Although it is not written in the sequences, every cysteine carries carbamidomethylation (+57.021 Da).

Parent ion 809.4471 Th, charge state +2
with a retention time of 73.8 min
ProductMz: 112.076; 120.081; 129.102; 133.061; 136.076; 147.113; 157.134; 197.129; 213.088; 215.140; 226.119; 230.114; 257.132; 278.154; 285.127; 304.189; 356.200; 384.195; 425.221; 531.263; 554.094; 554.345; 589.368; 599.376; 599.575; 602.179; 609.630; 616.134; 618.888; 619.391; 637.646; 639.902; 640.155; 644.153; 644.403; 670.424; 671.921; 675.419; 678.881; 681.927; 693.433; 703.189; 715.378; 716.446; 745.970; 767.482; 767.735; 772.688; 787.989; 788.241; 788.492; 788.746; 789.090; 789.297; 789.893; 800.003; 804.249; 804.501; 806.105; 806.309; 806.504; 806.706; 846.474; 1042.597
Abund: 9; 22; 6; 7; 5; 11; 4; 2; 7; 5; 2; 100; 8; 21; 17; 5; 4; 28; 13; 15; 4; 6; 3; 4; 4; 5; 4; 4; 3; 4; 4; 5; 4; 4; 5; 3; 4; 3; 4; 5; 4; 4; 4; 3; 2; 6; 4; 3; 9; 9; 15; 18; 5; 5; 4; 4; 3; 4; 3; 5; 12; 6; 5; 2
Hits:
- AISNLSFLLTLSQPN - tentative, 60%
- none of these - tentative, 40%
Observed mass: 1616.880 Da
Assigned peaks: y1 (133.06); y2 (230.11); b8 (846.47); y2-NH3 (213.09); b7-H2O (715.38); b10-H2O (1042.60); a2 (157.13); immonium F (120.08)

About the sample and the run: Sample species: Synechocystis sp. PCC 6803 substr. GT-I. Conditions of this sample: strain: PCC 6803 substrain GT-I; material: cells; medium: BG-11; setting: turbidostat photobioreactor, artificial day-night light regime, 7% CO2. The proteins were cleaved with trypsin. Recorded with HCD fragmentation (instrument: Q Exactive HF).